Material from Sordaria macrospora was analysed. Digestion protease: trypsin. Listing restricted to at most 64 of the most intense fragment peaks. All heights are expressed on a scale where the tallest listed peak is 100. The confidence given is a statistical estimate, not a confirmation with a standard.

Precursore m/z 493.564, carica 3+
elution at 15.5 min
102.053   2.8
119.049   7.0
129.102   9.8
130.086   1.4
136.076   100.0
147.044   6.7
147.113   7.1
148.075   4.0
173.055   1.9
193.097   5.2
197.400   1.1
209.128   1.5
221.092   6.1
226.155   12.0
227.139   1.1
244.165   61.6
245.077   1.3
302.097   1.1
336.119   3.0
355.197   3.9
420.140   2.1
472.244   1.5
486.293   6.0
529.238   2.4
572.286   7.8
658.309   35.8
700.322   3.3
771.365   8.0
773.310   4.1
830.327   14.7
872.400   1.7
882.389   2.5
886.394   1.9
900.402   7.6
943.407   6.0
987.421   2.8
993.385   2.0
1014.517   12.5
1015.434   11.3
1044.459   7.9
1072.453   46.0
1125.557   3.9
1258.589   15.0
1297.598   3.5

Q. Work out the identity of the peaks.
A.
y1 +K 147.11
y2 +P 244.17
y4 +LE 486.29
y8++ 472.24
y9 +A 1014.52
y10++ +E 572.29
y11 +D 1258.59
y12++ +G 658.31
b2 +YG 221.09
b3 +D 336.12
b9 993.39
y1-H2O 129.10
y1-NH3 130.09
y2-H2O 226.16
y2-NH3 227.14
y3-H2O 355.20
y10-H2O 1125.56
y12-H2O 1297.60
a2 193.10
int. GD 173.06
int. DE 245.08
int. GDE 302.10
Y immonium 136.08

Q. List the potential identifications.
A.
1. YGDEAGREDLEPK, confident, 99%

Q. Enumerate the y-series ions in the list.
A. y1, y2, y4, y8, y9, y10, y11 and y12.

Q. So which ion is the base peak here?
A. mz=136.076; ion=Y immonium; description=the immonium ion of tyrosine

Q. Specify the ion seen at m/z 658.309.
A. m/z 658.309 is labelled y12++, which refers to the last 12 residues (GDEAGREDLEPK), charge 2+.